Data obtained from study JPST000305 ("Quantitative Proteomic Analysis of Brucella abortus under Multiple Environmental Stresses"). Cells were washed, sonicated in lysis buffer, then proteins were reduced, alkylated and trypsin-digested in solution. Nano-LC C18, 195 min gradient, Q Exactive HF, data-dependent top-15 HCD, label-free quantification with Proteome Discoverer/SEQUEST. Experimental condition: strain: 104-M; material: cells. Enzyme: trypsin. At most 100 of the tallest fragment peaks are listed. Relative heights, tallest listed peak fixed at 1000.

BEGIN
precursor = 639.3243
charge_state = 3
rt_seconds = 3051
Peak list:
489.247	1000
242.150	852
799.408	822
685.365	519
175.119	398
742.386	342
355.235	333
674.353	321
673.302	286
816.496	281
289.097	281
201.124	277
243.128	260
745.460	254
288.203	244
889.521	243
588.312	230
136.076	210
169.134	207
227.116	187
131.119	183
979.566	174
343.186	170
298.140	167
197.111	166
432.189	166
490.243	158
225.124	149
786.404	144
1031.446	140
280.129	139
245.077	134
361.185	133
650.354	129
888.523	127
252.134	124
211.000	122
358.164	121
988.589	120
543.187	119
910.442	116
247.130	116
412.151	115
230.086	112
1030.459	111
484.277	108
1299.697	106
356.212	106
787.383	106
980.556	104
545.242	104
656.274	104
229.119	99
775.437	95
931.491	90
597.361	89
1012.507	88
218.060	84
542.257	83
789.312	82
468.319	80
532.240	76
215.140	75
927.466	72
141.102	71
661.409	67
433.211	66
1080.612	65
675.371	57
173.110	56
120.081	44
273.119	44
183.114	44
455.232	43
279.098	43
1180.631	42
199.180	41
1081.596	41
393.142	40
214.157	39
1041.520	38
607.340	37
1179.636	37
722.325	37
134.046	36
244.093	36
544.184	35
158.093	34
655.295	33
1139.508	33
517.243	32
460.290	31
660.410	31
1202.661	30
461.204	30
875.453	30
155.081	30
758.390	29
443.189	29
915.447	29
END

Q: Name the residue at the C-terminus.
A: Arginine (R)

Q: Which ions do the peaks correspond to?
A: 175.12 (y1); 361.19 (y3); 489.25 (y5); 588.31 (y6); 685.37 (y7); 343.19 (y7^2); 742.39 (y8); 799.41 (y9); 927.47 (y10); 1041.52 (y11); 242.15 (b2); 355.24 (b3); 468.32 (b4); 597.36 (b5); 875.45 (b7); 158.09 (y1-17); 273.12 (y2-17); 910.44 (y10-17); 455.23 (y10-18^2); 1139.51 (y12-17); 225.12 (b2-17); 214.16 (a2); 155.08 (internal GP); 279.10 (internal YD); 393.14 (internal YDN); 484.28 (internal QILE); 136.08 (imm(Y))

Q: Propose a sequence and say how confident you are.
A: IQILEYDNQGGPVGAADR
Estimated confidence: 99%
Runners-up: none

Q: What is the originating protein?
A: Leu/Ile/Val-binding protein homolog 4 (BruAb2_0024, Q57A58), residues 70 to 87.

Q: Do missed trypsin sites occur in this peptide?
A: There are none.

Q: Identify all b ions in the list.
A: b2, b3, b4, b5 and b7.

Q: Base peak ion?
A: m/z: 489.247 | Ion: y5 | Description: the last 5 residues (GAADR), charge 1+